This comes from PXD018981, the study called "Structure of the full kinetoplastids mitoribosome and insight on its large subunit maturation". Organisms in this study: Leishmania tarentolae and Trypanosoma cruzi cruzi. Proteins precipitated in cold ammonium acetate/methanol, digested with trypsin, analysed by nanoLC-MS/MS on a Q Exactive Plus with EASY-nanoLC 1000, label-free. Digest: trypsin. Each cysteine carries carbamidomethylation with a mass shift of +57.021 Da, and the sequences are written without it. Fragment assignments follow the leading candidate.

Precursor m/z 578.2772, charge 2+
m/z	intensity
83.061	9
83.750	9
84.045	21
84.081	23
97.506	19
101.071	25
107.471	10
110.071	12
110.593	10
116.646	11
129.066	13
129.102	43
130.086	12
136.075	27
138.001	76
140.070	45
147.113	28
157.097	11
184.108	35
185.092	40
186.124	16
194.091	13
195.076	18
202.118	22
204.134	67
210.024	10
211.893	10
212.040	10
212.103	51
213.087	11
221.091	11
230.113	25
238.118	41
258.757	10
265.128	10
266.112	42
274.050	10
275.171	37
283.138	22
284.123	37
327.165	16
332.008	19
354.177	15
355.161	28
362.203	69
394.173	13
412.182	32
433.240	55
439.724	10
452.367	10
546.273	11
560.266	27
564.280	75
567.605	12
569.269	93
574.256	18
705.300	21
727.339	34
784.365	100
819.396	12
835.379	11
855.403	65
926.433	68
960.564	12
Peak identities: 784.37 [y(8)]; 569.27 [parent-H2O++]; 564.28 [y(6)]; 362.20 [y(4)]; 926.43 [y(10)]; 204.13 [y(2)]; 855.40 [y(9)]; 433.24 [y(5)]; 212.10 [b(2)-H2O]; 129.10 [y(1)-H2O]; 284.12 [b(3)-NH3]; 275.17 [y(3)]; 727.34 [y(7)]; 412.18 [b(5)-NH3]; 147.11 [y(1)]; 355.16 [b(4)-NH3]; 136.08 [imm. Y]; 101.07 [a(1)]; 230.11 [b(2)]; 84.08 [imm. K-NH3]; 202.12 [a(2)]; 283.14 [b(3)-H2O]; 705.30 [b(7)-H2O]; 84.05 [imm. Q-NH3]; 574.26 [b(6)-H2O]; 186.12 [y(2)-H2O]; 354.18 [b(4)-H2O]; 129.07 [internal AG]; 130.09 [y(1)-NH3]; 221.09 [internal GY]; 213.09 [b(2)-NH3]; 546.27 [y(6)-H2O]
Possible identities:
1. QTAAGYMASAGK (very high)
PTMs: none; Precursor error: +0.7 ppm; Intensity explained: 66%; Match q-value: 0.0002